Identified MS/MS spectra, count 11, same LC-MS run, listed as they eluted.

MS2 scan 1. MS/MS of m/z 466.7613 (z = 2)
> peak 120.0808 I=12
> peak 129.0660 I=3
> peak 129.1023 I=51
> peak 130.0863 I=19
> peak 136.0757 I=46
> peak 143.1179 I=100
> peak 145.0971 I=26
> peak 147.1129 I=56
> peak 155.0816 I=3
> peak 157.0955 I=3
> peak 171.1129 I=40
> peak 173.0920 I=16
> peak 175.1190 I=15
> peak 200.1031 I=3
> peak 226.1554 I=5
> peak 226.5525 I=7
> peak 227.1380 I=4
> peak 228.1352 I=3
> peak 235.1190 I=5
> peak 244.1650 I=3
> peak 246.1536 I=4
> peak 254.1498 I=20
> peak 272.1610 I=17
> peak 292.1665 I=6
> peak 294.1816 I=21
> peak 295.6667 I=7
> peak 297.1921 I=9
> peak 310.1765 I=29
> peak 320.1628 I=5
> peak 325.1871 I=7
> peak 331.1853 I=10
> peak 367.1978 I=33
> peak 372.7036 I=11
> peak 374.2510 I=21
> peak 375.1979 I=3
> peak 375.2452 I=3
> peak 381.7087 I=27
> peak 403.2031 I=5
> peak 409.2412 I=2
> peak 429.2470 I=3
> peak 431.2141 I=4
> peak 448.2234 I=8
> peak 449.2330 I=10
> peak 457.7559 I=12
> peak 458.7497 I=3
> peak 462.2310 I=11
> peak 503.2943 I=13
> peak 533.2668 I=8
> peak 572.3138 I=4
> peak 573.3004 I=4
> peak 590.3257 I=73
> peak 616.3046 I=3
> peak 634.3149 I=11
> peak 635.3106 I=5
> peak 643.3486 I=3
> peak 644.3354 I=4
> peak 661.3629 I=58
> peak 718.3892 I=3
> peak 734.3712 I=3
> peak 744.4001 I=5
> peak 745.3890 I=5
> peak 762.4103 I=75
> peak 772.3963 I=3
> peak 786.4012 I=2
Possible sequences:
1. GLTASEARK | 99%
Elemental formula: C38H69N13O14; Precursor mass error: -0.7 ppm; Backbone bonds with an ion: 6 of 8; Order not fixed by the main ion series: G1-L2, A7-R8
Marked peaks: 129.1023 = y1-H2O | 130.0863 = y1-NH3 | 143.1179 = a2 | 145.0971 = internal TA-CO | 147.1129 = y1 | 155.0816 = internal TA-H2O | 171.1129 = b2 | 173.0920 = internal TA | 244.1650 = a3 | 254.1498 = b3-H2O | 272.1610 = b3 | 295.6667 = y5(2+) | 325.1871 = b4-H2O | 331.1853 = y6(2+) | 372.7036 = y7-H2O(2+) | 374.2510 = y3 | 381.7087 = y7(2+) | 429.2470 = y8-H2O(2+) | 457.7559 = prec-H2O(2+) | 503.2943 = y4 | 572.3138 = y5-H2O | 573.3004 = y5-NH3 | 590.3257 = y5 | 643.3486 = y6-H2O | 644.3354 = y6-NH3 | 661.3629 = y6 | 744.4001 = y7-H2O | 745.3890 = y7-NH3 | 762.4103 = y7

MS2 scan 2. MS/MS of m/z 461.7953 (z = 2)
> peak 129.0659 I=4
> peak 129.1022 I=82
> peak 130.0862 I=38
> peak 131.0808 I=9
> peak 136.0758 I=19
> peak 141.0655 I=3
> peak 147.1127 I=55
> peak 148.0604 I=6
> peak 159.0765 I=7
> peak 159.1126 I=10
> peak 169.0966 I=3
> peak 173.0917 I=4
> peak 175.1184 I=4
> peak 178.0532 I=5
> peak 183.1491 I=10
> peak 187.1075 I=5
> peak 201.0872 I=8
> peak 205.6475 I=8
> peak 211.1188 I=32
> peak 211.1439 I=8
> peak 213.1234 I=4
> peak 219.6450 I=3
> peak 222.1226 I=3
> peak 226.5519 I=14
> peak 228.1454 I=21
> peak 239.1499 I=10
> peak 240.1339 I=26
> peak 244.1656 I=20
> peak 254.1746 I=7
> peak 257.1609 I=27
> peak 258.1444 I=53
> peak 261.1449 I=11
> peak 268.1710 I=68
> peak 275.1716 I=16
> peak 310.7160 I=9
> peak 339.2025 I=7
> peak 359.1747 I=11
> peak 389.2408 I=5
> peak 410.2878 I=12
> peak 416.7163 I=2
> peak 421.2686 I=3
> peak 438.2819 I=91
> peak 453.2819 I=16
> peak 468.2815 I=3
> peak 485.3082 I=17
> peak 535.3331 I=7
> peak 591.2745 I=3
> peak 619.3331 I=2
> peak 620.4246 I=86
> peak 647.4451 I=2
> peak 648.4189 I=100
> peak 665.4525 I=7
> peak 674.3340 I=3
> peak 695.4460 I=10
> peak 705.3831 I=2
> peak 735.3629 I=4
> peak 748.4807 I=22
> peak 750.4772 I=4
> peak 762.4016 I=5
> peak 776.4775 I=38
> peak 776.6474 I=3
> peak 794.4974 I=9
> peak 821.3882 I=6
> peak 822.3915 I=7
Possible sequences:
1. ARPLPIQK | 99%
Elemental formula: C42H75N13O10; Precursor mass error: +0.1 ppm; Backbone bonds with an ion: 5 of 7; Order not fixed by the main ion series: A1-R2, P3-L4
Marked peaks: 129.1022 = y1-H2O | 130.0862 = y1-NH3 | 147.1127 = y1 | 183.1491 = internal PL-CO | 211.1188 = b2-NH3 | 211.1439 = internal PL | 219.6450 = b4(2+) | 228.1454 = b2 | 257.1609 = y2-H2O | 258.1444 = y2-NH3 | 268.1710 = b5(2+) | 275.1716 = y2 | 339.2025 = internal PIQ | 410.2878 = a4 | 438.2819 = b4 | 453.2819 = prec-NH3(2+) | 468.2815 = y4-NH3 | 485.3082 = y4 | 535.3331 = b5 | 620.4246 = a6 | 648.4189 = b6 | 695.4460 = y6 | 748.4807 = a7 | 776.4775 = b7

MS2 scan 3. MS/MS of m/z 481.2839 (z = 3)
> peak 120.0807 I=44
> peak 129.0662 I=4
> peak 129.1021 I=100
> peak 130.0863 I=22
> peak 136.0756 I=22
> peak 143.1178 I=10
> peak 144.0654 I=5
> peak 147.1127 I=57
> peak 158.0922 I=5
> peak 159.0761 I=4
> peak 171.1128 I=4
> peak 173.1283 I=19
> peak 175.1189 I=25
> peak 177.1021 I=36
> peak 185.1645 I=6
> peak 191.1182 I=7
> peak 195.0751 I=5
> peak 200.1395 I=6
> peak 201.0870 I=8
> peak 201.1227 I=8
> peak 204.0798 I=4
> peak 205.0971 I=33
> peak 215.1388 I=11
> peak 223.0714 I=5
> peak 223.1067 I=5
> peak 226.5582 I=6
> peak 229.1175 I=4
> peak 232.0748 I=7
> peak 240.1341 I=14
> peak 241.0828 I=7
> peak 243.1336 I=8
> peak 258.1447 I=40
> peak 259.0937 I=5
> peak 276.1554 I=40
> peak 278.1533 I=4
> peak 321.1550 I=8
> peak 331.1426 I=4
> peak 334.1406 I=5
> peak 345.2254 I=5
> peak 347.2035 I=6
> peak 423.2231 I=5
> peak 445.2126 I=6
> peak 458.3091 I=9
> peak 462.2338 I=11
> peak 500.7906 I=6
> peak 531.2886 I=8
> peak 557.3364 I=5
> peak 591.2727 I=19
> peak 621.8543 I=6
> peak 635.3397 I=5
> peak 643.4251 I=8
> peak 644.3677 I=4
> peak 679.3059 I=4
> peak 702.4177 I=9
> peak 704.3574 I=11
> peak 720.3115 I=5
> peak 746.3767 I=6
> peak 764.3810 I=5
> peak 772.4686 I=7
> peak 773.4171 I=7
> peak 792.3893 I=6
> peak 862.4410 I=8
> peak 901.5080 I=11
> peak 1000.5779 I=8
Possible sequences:
1. AKEIVEEGKIAVR | 90%
Elemental formula: C63H112N18O20; Precursor mass error: -0.1 ppm; Backbone bonds with an ion: 9 of 12; Order not fixed by the main ion series: A1-K2, G8-K9, A11-V12
Marked peaks: 158.0922 = y1-NH3 | 175.1189 = y1 | 200.1395 = b2 | 345.2254 = y3 | 458.3091 = y4 | 500.7906 = y9(2+) | 557.3364 = y10(2+) | 621.8543 = y11(2+) | 643.4251 = y6 | 772.4686 = y7 | 901.5080 = y8 | 1000.5779 = y9

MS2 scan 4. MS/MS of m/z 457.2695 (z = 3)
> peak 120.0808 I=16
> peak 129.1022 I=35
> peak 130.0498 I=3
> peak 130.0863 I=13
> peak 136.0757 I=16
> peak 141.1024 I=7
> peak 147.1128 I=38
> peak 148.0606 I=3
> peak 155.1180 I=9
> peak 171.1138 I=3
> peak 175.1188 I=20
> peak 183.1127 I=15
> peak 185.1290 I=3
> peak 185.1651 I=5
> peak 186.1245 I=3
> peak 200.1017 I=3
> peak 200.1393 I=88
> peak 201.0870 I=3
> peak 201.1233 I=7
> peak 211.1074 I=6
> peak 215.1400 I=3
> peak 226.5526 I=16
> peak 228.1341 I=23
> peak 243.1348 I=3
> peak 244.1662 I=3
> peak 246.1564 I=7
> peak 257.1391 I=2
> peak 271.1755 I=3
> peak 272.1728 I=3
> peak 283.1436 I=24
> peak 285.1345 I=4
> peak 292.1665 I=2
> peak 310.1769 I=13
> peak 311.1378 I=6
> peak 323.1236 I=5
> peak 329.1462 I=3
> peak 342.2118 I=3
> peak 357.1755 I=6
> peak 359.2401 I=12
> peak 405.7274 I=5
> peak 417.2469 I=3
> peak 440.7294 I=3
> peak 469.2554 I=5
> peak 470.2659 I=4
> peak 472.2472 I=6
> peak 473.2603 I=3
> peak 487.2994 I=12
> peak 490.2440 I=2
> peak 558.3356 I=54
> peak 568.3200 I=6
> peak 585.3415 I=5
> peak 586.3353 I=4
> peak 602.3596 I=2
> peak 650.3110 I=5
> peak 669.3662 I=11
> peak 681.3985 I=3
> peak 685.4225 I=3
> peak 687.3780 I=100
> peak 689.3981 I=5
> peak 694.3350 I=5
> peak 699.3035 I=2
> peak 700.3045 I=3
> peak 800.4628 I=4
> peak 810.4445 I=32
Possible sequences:
1. HFIAVLSGKGGVGK | 90%
Elemental formula: C63H104N18O16; Precursor mass error: -0.8 ppm; Backbone bonds with an ion: 7 of 13; Order not fixed by the main ion series: H1-F2, I3-A4, G8-K9, G10-G13
Marked peaks: 120.0808 = imm F | 129.1022 = y1-H2O | 130.0863 = y1-NH3 | 147.1128 = y1 | 186.1245 = y2-H2O | 257.1391 = a2 | 285.1345 = b2 | 342.2118 = y4-H2O | 417.2469 = y5 | 469.2554 = b4 | 568.3200 = b5 | 585.3415 = y7-NH3 | 602.3596 = y7 | 681.3985 = b6 | 689.3981 = y8
Probably co-isolated: NLEAQLAR (2+), giving 175.1188 = y1 | 228.1341 = b2 | 246.1564 = y2 | 357.1755 = b3 | 359.2401 = y3 | 487.2994 = y4 | 558.3356 = y5 | 687.3780 = y6 | 800.4628 = y7

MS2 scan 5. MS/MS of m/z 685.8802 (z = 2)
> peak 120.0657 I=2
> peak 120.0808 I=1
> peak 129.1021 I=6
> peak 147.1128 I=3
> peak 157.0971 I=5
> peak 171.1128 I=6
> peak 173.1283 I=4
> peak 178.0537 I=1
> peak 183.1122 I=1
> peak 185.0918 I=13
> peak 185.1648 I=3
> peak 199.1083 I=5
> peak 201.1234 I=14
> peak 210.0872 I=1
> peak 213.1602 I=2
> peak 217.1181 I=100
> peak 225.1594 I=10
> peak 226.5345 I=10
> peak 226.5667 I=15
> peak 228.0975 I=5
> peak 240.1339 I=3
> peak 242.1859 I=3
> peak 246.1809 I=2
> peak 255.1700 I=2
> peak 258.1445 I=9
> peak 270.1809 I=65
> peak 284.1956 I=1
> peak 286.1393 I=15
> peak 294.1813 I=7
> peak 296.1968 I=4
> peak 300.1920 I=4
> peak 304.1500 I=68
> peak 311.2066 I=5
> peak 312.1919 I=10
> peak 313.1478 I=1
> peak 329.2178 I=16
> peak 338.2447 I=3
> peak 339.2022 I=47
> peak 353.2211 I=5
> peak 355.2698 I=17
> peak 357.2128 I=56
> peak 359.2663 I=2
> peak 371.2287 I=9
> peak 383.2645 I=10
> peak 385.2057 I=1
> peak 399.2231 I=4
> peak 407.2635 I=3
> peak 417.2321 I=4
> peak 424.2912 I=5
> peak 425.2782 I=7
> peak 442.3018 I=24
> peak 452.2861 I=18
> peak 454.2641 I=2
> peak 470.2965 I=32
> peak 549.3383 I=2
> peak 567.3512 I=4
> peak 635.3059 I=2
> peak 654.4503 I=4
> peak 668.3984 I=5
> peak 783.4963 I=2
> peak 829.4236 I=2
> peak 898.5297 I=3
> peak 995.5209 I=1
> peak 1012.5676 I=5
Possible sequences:
1. ASSLNDEPVVIVK | 90%
Elemental formula: C60H103N15O21; Precursor mass error: +0.4 ppm; Backbone bonds with an ion: 7 of 12; Order not fixed by the main ion series: A1-L4, P8-V10
Marked peaks: 129.1021 = y1-H2O | 147.1128 = y1 | 228.0975 = b3-H2O | 246.1809 = y2 | 359.2663 = y3 | 654.4503 = y6 | 783.4963 = y7 | 898.5297 = y8 | 1012.5676 = y9

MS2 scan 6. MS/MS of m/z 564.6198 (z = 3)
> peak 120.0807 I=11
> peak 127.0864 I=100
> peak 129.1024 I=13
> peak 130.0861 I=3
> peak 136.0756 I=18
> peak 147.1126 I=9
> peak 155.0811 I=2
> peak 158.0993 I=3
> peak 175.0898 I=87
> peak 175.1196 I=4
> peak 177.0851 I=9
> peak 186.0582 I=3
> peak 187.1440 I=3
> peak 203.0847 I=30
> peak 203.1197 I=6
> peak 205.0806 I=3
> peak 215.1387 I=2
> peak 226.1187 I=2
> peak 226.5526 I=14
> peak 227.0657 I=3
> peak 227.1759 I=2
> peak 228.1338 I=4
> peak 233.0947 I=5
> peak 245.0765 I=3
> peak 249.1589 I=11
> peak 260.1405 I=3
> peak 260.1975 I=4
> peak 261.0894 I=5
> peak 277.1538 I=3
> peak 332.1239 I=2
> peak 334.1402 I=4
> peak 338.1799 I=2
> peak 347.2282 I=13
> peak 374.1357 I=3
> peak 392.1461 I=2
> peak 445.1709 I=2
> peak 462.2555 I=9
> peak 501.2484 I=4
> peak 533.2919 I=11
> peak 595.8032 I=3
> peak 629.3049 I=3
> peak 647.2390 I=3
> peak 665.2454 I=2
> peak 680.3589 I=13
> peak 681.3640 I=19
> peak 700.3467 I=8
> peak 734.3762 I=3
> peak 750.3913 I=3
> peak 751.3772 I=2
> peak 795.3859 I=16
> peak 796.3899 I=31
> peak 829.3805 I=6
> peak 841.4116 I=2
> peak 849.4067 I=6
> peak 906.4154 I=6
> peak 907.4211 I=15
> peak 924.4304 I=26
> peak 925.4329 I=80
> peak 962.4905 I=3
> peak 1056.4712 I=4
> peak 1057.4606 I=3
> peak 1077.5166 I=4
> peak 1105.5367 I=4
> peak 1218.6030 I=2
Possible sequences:
1. MVDKLYIEAQYYR | 99%
Elemental formula: C78H118N18O22S; Precursor mass error: -0.8 ppm; Backbone bonds with an ion: 9 of 12; Order not fixed by the main ion series: M1-K4
Marked peaks: 136.0756 = imm Y | 175.1196 = y1 | 203.1197 = a2 | 338.1799 = y2 | 501.2484 = y3 | 629.3049 = y4 | 700.3467 = y5 | 750.3913 = b6 | 829.3805 = y6 | 925.4329 = y7-NH3 | 1105.5367 = y8 | 1218.6030 = y9

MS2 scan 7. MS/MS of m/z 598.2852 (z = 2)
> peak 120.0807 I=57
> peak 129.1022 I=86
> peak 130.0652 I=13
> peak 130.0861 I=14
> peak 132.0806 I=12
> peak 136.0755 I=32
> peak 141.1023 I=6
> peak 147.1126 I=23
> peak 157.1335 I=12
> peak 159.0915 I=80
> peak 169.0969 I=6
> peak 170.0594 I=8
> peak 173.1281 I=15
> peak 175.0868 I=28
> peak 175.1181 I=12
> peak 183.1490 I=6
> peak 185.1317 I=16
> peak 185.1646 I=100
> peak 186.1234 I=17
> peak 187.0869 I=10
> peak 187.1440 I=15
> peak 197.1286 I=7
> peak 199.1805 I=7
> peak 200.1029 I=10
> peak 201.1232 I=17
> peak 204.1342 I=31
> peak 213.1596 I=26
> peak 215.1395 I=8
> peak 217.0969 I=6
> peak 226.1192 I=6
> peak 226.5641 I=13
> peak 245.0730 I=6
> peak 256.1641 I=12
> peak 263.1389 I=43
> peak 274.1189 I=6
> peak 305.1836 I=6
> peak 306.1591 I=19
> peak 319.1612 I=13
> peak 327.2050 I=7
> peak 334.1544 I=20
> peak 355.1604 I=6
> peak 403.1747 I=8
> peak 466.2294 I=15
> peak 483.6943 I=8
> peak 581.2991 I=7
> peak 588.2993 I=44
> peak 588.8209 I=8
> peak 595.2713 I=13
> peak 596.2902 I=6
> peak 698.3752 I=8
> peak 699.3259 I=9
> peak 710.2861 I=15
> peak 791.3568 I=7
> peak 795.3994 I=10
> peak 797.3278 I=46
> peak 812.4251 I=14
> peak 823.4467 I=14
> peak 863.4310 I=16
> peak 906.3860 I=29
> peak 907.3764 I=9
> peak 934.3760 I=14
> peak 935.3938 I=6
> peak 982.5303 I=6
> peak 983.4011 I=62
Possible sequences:
1. LVWSDEFDGK | 99%
Elemental formula: C55H78N12O18; Precursor mass error: +0.1 ppm; Backbone bonds with an ion: 7 of 9; Order not fixed by the main ion series: L1-V2, S4-D5
Marked peaks: 120.0807 = imm F | 129.1022 = y1-H2O | 130.0861 = y1-NH3 | 147.1126 = y1 | 159.0915 = imm W | 185.1646 = a2 | 186.1234 = y2-H2O | 204.1342 = y2 | 213.1596 = b2 | 274.1189 = internal WS | 319.1612 = y3 | 466.2294 = y4 | 483.6943 = y8-NH3(2+) | 595.2713 = y5 | 797.3278 = y7 | 983.4011 = y8

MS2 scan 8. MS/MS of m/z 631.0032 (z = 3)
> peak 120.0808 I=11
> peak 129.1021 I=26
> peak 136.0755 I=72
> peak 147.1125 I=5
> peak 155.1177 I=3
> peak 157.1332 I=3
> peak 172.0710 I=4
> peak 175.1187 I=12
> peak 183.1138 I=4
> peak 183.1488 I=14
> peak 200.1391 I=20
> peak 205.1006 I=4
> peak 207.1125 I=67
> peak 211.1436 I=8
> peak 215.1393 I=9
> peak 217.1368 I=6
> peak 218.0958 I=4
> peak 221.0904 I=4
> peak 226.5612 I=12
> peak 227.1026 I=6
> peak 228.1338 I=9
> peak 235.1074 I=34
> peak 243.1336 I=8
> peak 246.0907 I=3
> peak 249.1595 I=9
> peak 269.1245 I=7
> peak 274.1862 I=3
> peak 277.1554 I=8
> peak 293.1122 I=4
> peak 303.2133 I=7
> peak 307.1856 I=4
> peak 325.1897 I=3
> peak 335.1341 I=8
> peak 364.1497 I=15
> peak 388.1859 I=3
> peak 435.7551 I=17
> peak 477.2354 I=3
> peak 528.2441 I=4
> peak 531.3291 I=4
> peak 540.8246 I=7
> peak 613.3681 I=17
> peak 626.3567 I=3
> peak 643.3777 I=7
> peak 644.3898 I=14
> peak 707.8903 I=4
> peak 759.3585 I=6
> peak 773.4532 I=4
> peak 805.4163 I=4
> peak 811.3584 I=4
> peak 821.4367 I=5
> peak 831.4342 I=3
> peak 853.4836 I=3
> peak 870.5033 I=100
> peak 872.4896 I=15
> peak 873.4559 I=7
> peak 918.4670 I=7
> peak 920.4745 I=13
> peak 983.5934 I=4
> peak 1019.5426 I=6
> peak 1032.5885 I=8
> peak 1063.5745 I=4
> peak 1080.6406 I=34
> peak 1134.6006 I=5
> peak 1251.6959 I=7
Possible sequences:
1. AYELYGNPLPEIVEKR | 99%
Elemental formula: C87H135N21O26; Precursor mass error: -0.5 ppm; Backbone bonds with an ion: 11 of 15; Order not fixed by the main ion series: A1-Y2, G6-N7, E11-I12, V13-E14
Marked peaks: 136.0755 = imm Y | 172.0710 = internal GN | 175.1187 = y1 | 183.1488 = internal PL-CO | 207.1125 = a2 | 211.1436 = internal PL | 215.1393 = internal EL-CO | 221.0904 = internal YG | 227.1026 = internal PE | 235.1074 = b2 | 243.1336 = internal EL | 249.1595 = internal LY-CO | 269.1245 = internal GNP | 277.1554 = internal LY | 293.1122 = internal YE | 303.2133 = y2 | 325.1897 = internal NPL | 335.1341 = internal YGN | 364.1497 = b3 | 435.7551 = y7(2+) | 477.2354 = b4 | 531.3291 = y4 | 540.8246 = y9(2+) | 626.3567 = y11(2+) | 707.8903 = y12(2+) | 773.4532 = y6 | 811.3584 = b7 | 853.4836 = y7-NH3 | 870.5033 = y7 | 983.5934 = y8 | 1080.6406 = y9 | 1251.6959 = y11

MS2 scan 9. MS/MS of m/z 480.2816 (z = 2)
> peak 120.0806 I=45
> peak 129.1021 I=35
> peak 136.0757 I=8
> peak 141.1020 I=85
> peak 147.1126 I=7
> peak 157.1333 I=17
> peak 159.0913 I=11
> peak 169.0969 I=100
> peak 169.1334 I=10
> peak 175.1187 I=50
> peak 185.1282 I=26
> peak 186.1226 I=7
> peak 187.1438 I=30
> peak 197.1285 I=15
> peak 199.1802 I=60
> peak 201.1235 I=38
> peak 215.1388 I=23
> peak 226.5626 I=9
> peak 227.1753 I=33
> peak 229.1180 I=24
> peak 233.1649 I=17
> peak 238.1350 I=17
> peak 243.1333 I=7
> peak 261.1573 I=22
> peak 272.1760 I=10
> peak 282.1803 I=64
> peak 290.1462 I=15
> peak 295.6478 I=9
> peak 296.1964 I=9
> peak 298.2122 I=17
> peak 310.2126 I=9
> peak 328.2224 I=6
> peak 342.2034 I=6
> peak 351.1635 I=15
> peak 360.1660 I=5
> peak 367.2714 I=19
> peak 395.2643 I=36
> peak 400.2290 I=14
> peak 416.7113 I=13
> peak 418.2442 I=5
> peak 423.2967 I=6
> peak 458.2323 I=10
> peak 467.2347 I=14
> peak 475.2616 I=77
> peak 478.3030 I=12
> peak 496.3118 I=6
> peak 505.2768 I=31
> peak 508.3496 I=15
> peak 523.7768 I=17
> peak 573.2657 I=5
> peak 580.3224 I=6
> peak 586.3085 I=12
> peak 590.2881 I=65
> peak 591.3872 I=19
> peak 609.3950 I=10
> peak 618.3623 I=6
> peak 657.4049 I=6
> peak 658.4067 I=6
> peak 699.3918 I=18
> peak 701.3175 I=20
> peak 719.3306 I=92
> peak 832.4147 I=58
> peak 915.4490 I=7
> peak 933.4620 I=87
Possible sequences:
1. DLLIPFNK | 90%
Elemental formula: C46H74N10O12; Precursor mass error: -0.1 ppm; Backbone bonds with an ion: 5 of 7; Order not fixed by the main ion series: D1-L2, P5-F6
Marked peaks: 120.0806 = imm F | 129.1021 = y1-H2O | 147.1126 = y1 | 201.1235 = a2 | 229.1180 = b2 | 261.1573 = y2 | 342.2034 = b3 | 505.2768 = y4 | 618.3623 = y5

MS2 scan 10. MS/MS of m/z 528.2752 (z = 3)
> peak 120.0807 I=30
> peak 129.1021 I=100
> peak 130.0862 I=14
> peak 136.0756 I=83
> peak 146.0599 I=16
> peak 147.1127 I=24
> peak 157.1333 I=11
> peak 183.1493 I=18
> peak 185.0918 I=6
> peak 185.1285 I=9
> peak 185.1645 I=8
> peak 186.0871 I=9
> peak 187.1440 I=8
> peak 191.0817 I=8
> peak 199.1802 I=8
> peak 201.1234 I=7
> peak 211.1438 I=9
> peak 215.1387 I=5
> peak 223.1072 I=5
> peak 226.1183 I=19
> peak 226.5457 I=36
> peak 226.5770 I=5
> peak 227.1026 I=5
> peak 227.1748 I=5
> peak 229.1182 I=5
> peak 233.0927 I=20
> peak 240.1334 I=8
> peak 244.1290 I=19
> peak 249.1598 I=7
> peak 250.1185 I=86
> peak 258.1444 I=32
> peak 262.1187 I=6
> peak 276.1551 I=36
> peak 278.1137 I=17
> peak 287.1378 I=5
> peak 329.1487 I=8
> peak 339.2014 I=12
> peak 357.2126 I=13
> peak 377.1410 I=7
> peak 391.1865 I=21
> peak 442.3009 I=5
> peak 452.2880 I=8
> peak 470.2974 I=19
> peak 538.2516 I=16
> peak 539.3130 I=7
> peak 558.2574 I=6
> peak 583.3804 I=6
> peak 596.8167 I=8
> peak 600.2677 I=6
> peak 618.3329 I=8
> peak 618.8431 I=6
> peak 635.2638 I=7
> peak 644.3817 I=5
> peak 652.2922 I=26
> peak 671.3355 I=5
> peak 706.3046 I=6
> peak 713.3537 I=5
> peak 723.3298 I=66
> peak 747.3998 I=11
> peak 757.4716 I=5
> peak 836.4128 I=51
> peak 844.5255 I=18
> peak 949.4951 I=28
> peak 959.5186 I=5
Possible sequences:
1. NYLDKLIANFDEK | 99%
Elemental formula: C72H111N17O23; Precursor mass error: -0.1 ppm; Backbone bonds with an ion: 9 of 12; Order not fixed by the main ion series: N1-Y2, L3-K5
Marked peaks: 120.0807 = imm F | 129.1021 = y1-H2O | 130.0862 = y1-NH3 | 136.0756 = imm Y | 147.1127 = y1 | 157.1333 = internal IA-CO | 185.1285 = internal IA | 186.0871 = internal AN | 199.1802 = internal LI-CO | 201.1234 = internal LD-CO | 227.1748 = internal LI | 229.1182 = internal LD | 244.1290 = internal DK | 250.1185 = a2 | 258.1444 = y2-H2O | 262.1187 = internal NF | 276.1551 = y2 | 278.1137 = b2 | 357.2126 = internal LDK | 391.1865 = y3 | 470.2974 = internal LDKL | 538.2516 = y4 | 596.8167 = b10(2+) | 635.2638 = y5-NH3 | 652.2922 = y5 | 706.3046 = y6-NH3 | 723.3298 = y6 | 747.3998 = b6 | 836.4128 = y7 | 949.4951 = y8

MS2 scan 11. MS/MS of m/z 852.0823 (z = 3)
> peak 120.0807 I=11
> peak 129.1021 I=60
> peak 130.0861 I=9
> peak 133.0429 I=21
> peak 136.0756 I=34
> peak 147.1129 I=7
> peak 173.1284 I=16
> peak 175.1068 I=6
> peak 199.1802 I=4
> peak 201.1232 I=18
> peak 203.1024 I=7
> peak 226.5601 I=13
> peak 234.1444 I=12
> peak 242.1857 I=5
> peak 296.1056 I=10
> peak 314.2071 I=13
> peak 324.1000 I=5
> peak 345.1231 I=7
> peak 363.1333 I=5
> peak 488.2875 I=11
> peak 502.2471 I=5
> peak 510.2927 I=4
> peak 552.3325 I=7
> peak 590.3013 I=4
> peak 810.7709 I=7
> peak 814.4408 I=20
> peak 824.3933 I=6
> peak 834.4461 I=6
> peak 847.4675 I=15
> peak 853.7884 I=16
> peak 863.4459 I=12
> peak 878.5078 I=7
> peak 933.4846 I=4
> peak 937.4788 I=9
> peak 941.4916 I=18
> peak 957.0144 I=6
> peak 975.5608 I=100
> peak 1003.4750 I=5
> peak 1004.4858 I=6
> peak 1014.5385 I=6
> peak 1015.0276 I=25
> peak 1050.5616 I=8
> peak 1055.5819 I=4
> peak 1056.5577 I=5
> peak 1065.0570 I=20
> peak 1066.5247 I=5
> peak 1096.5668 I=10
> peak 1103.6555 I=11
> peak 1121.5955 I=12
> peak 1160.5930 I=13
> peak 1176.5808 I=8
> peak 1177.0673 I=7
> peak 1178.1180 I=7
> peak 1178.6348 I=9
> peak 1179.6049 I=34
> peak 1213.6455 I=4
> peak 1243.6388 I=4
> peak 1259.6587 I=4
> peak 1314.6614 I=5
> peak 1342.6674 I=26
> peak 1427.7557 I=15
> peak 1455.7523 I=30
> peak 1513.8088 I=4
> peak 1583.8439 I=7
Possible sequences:
1. TTC(cam)YFGVGAIDKMRDISEYLSK | 90%
Elemental formula: C112H176N28O36S2; Precursor mass error: +0.3 ppm; Backbone bonds with an ion: 8 of 21; Order not fixed by the main ion series: G6-V7, G8-E18, Y19-L20
Marked peaks: 120.0807 = imm F | 129.1021 = y1-H2O | 130.0861 = y1-NH3 | 133.0429 = imm C(cam) | 136.0756 = imm Y | 147.1129 = y1 | 175.1068 = a2 | 203.1024 = b2 | 234.1444 = y2 | 345.1231 = b3-H2O | 363.1333 = b3 | 510.2927 = y4 | 863.4459 = y15(2+) | 941.4916 = y17(2+) | 1015.0276 = y18(2+) | 1096.5668 = y19(2+) | 1176.5808 = y20(2+)

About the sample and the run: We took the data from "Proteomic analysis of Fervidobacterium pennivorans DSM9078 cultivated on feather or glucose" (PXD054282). Organism of origin: Fervidobacterium pennivorans DSM 9078. Sample conditions: strain: DSM 9078; genome: CP003260. The enzyme used for digestion was trypsin. Measurements were performed with Orbitrap Exploris 480 as the instrument.